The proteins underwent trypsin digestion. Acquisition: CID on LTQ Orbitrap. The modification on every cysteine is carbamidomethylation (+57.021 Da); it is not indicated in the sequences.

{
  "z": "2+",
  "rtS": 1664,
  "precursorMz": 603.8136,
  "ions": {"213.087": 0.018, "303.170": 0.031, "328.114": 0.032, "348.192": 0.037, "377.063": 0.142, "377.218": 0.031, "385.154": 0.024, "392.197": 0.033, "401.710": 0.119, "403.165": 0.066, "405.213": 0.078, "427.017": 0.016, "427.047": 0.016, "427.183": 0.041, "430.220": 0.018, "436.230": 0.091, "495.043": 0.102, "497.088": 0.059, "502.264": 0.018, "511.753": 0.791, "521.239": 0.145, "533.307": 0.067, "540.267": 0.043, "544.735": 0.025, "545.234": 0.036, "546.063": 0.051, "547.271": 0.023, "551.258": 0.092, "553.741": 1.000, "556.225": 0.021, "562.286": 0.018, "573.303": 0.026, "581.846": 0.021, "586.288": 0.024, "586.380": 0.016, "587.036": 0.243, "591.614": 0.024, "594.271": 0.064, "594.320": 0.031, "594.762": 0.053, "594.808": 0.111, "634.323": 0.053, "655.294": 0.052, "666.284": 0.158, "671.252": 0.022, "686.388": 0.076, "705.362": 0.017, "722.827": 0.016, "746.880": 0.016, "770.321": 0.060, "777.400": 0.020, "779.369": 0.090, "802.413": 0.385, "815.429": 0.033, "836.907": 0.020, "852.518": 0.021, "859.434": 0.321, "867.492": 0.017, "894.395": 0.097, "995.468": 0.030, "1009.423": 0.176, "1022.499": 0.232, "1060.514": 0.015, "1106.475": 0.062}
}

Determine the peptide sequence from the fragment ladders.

A precursor at m/z 603.8136 with charge 2+ means a neutral mass of 1205.613 Da.

In the y series, reading runs from the C-terminus and begins at water plus a proton (19.018):
y? 392.197: +373.179 = residues not identified by this step
y? 521.239: +129.042 = E
y? 634.323: +113.084 = L/I
y? 705.362: +71.039 = A
y? 802.413: +97.051 = P
y? 859.434: +57.021 = G
y? 1022.499: +163.065 = Y
From: last y ion; to: whole peptide (MH+); difference: 184.12 = a gap, perhaps A + L/I

b-ion ladder, read starting at the N-terminus, from a single proton (1.007):
b? 348.192: +347.185 = residues not identified by this step
b? 405.213: +57.021 = G
b? 502.264: +97.051 = P
b? 573.303: +71.039 = A
b? 686.388: +113.085 = L/I
b? 815.429: +129.041 = E
b? 1060.514: +245.085 = a gap, perhaps M + N
Subtract the last b ion from the whole peptide (MH+, less water): 128.10 = K

That gives (184.12 Da)YGPALE(245.085 Da)K; these steps do not settle the rest. L stands for leucine or isoleucine, which have the same mass.

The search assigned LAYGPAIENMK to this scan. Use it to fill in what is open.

184.12 = LA (calculated 184.121)
245.085 = NM (calculated 245.083)
Whole peptide: calculated 1205.611 Da, measured 1205.613.

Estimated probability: 99%
Labelled peaks:
* 348.19 = b3
* 377.22 = a4
* 392.20 = y3
* 401.71 = y7 2+
* 405.21 = b4
* 430.22 = y8 2+
* 502.26 = b5
* 511.75 = y9 2+
* 521.24 = y4
* 547.27 = y10 2+
* 573.30 = b6
* 594.81 = parent-H2O 2+
* 634.32 = y5
* 686.39 = b7
* 705.36 = y6
* 802.41 = y7
* 815.43 = b8
* 859.43 = y8
* 1022.50 = y9
* 1060.51 = b10